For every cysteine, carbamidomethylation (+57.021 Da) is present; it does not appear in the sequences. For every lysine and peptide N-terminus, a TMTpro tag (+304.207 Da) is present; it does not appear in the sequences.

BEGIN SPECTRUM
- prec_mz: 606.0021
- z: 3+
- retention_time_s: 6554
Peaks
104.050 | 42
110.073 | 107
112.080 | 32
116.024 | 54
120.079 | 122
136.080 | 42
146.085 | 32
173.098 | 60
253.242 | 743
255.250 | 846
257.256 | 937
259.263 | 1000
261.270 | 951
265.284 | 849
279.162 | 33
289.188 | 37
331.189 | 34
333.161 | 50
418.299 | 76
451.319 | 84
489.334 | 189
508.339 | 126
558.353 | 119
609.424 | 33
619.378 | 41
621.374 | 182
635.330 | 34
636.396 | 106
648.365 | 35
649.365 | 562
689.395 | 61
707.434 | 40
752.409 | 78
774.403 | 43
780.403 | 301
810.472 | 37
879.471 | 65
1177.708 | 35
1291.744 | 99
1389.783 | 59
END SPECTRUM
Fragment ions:
451.32 y1
508.34 y2
636.40 y3
707.43 y4
418.30 b1
489.33 b2
649.37 b3
780.40 b4
879.47 b5
621.37 a3
752.41 a4
Matches:
* LACMVETAQGK (99%)
Mods: only the fixed ones
Theoretical neutral mass: 1814.9880 Da
Explained intensity: 22%
Bond coverage: 9 of 10
From protein: ATP-dependent RNA helicase DHX29 (DHX29, A0A061IH80)
Protein positions: 1242-1252
Protein's organism: Cricetulus griseus
Neutral mass: 1814.984 Da
Order not shown by the fragments: E6-T7

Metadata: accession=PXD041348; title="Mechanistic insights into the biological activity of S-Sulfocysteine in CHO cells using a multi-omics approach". The sample derives from Cricetulus griseus. Sample details: run type: fraction series; strain: CHO-K1 GS; material: cells; extract: tryptic peptides, high pH reversed-phase fraction; fraction: fraction 3. The enzyme used for digestion was trypsin. MS instrument: timsTOF Pro.